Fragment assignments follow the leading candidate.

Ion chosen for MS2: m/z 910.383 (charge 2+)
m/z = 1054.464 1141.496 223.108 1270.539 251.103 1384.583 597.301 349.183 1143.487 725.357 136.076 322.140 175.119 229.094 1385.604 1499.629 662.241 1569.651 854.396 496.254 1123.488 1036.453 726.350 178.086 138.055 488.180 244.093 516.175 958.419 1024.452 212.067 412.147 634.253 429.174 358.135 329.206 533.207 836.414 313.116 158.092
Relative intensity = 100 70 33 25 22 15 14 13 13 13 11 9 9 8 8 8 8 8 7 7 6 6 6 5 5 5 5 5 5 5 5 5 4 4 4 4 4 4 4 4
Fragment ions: 136.076 (Y immonium), 158.092 (y1-NH3), 175.119 (y1), 223.108 (a2), 229.094 (internal-NN), 244.093 (internal-NE), 251.103 (b2), 322.140 (b3), 349.183 (y3), 358.135 (internal-NNE), 429.174 (internal-ANNE), 496.254 (y4), 597.301 (y5), 662.241 (b6-NH3), 725.357 (y6), 854.396 (y7), 1036.453 (y9-H2O), 1054.464 (y9), 1123.488 (y10-H2O), 1141.496 (y10), 1270.539 (y11), 1384.583 (y12), 1569.651 (y14)
ID: SYANNESPCEQTFSSR (99%)
Elemental formula: C74H110N22O30S
Matched intensity: 81%
Bonds covered: 12 of 15
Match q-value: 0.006

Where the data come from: Proteins were cut into peptides with trypsin. Fragmentation was done with HCD.